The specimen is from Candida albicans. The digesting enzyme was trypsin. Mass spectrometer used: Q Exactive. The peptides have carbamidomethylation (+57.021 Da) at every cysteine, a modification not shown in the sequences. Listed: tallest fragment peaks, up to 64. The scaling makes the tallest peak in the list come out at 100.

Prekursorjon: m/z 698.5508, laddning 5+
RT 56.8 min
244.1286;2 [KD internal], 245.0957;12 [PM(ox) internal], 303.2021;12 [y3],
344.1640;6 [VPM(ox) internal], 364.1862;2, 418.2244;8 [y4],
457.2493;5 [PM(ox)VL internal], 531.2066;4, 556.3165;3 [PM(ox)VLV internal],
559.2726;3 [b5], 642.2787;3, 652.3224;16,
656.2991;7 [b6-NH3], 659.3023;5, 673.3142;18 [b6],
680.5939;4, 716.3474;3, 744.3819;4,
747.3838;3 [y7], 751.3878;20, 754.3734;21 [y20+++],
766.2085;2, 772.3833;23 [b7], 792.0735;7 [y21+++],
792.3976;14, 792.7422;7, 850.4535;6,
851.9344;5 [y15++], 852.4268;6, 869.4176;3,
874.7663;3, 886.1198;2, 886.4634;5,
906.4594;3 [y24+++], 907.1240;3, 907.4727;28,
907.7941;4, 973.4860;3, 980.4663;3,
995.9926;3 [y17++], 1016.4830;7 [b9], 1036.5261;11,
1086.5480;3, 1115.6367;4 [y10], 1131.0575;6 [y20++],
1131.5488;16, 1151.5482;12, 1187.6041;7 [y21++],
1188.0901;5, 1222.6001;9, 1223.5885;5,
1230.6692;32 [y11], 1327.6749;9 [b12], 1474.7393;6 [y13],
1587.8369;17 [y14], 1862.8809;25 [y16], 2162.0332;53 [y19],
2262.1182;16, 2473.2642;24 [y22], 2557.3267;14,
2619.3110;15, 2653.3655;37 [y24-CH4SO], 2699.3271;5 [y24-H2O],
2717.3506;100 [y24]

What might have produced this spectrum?
IKDSDNVPM(ox)VLVGNKCDLEDDRVLSIEDGVK
Probability: 0.98

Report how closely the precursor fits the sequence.
The expected m/z is 698.5508, making the error 0.0 ppm.

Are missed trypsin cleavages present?
Yes: after K2, K15 and R22 (3 in all).

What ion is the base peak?
At m/z 2717.3506 the ion is y24, which denotes the last 24 residues (PMVLVGNKCDLEDDRVLSIEDGVK), charge 1+.